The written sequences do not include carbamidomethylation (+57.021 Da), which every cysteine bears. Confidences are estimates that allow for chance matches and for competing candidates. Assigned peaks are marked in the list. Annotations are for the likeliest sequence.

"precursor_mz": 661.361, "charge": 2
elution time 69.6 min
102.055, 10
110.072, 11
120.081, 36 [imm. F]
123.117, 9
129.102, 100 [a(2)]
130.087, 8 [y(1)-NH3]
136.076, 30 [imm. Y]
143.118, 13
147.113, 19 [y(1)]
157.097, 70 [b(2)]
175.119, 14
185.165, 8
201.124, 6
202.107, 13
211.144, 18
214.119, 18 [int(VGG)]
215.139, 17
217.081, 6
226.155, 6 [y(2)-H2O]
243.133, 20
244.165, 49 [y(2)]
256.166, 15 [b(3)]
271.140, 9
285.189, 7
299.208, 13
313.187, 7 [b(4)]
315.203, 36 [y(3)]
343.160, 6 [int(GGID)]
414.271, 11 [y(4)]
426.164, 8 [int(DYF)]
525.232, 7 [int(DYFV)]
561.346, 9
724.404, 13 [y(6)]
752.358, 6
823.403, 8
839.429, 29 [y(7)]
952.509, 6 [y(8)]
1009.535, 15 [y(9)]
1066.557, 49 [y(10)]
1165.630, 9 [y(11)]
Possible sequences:
* GVVGGIDYFVAPK - 0.99
Modifications: none; Molecular formula: C63H96N14O17; Calculated mass: 1320.7078 Da; Bond coverage: 10 of 12; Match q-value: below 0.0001; Protein match: Heat shock protein 40 like protein (Esi_0010_0004, D8LBV6); Protein positions: 329-341; Stretches of unproven order: G1-V2, Y8-F9

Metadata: Sample from Ectocarpus siliculosus. Sample details: strain: Ec32; material: histones from isolated nuclei; extract: acid-extracted histones, SDS-PAGE gel band, protease digest. Protease used: trypsin. Instrument: Q Exactive HF-X (fragmentation by HCD).